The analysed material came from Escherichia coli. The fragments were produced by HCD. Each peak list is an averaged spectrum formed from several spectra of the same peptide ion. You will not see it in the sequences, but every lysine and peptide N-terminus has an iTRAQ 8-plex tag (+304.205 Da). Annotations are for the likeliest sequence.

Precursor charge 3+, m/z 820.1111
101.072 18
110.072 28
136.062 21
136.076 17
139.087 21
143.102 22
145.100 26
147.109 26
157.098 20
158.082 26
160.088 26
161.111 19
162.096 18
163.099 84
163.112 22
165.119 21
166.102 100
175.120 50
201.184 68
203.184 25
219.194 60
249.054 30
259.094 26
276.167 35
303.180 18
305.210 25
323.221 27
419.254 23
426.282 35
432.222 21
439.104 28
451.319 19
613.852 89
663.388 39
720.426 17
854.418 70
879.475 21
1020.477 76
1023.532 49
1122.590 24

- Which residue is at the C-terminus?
  Residue: arginine (R).

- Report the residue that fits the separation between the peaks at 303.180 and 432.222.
  The residue matching the gap of 129.042 is glutamate (E), residue mass 129.043.

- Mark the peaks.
  101.072 → Q immonium
136.076 → Y immonium
175.120 → y1
303.180 → y3
305.210 → whole tag
419.254 → b1
426.282 → b2++
432.222 → y4
613.852 → b5++
663.388 → b6++
1020.477 → y9

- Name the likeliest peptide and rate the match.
  1) NKPYDVLPQFTDEAGR (very high, 99%)

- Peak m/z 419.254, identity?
  m/z 419.254 represents b1, namely the first residue (N), charge 1+.